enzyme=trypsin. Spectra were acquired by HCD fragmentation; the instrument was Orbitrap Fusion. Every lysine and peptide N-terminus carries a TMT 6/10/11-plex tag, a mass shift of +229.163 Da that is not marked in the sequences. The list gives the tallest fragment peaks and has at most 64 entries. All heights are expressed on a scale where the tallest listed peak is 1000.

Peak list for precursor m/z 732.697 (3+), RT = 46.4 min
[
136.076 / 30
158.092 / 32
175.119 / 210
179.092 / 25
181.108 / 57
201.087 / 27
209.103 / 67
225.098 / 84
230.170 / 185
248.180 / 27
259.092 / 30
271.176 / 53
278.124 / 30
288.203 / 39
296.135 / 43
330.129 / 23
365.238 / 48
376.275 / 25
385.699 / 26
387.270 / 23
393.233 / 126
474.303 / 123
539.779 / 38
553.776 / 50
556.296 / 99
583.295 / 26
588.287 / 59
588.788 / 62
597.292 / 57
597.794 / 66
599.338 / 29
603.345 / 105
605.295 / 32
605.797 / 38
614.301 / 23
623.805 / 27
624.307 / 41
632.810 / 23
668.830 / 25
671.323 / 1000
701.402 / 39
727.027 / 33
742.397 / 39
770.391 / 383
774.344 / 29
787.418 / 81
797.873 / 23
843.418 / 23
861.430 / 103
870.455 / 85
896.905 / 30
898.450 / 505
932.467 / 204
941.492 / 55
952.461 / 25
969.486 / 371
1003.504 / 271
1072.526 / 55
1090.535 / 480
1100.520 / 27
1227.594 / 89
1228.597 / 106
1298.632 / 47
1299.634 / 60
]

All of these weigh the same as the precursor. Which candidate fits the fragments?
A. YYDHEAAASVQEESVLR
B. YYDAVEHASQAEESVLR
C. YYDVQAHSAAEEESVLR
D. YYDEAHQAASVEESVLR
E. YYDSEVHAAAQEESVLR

It's C: YYDVQAHSAAEEESVLR. Matching the b and y ions to the spectrum gives 9 for A, 8 for B, 21 for C, 8 for D and 10 for E.

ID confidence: 99%
Labelled peaks: y1 at 175.119 | y2 at 288.203 | y3 at 387.270 | y4 at 474.303 | y5 at 603.345 | y7 at 861.430 | y8 at 932.467 | y9 at 1003.504 | y10 at 1090.535 | y11 at 1227.594 | y11^2 at 614.301 | y12 at 1298.632 | b1 at 393.233 | b2 at 556.296 | b3 at 671.323 | b4 at 770.391 | b5 at 898.450 | b6 at 969.486 | b7^2 at 553.776 | b8^2 at 597.292 | b9^2 at 632.810 | y1-NH3 at 158.092 | y2-NH3 at 271.176 | y7-H2O at 843.418 | y10-H2O at 1072.526 | y11-H2O^2 at 605.295 | b6-NH3 at 952.461 | b8-H2O^2 at 588.287 | b9-H2O^2 at 623.805 | a1 at 365.238 | a4 at 742.397 | a5 at 870.455 | a6 at 941.492 | precursor-NH3^3 at 727.027 | internal-AH-CO at 181.108 | internal-AE at 201.087 | internal-AH at 209.103 | internal-HS at 225.098 | internal-EE at 259.092 | internal-AHS-H2O at 278.124 | internal-AHS at 296.135 | internal-AEE at 330.129 | immonium Y at 136.076 | intact tag at 230.170 | b8-H2O^2 iso1 at 588.788 | b8^2 iso1 at 597.794 | y11-H2O^2 iso1 at 605.797 | b9-H2O^2 iso1 at 624.307 | y11 iso1 at 1228.597 | y12 iso1 at 1299.634